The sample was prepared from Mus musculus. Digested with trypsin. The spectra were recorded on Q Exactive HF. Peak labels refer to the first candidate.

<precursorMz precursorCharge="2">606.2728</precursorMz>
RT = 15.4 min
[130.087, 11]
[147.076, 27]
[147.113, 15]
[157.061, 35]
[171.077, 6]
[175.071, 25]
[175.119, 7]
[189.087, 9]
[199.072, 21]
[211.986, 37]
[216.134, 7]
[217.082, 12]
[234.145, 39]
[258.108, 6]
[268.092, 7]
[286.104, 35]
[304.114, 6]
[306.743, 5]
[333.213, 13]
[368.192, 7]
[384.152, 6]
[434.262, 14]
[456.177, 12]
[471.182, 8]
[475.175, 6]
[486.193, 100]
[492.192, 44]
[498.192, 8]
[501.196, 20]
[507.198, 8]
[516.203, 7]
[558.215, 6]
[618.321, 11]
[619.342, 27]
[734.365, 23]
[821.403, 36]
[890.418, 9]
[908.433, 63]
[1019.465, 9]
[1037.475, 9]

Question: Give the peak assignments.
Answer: 147.11 (y1 +K); 234.15 (y2 +S); 333.21 (y3 +V); 434.26 (y4 +T); 619.34 (y6 +GQ); 734.37 (y7 +D); 821.40 (y8 +S); 908.43 (y9 +S); 1037.48 (y10 +E); 175.07 (b2 +SS); 304.11 (b3 +E); 130.09 (y1-NH3); 216.13 (y2-H2O); 890.42 (y9-H2O); 1019.47 (y10-H2O); 157.06 (b2-H2O); 286.10 (b3-H2O); 147.08 (a2); 189.09 (SE-CO internal); 199.07 (SE-H2O internal); 217.08 (SE internal)

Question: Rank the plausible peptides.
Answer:
  SSESSDGQTVSK [99%]

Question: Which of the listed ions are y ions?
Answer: y1, y2, y3, y4, y6, y7, y8, y9 and y10.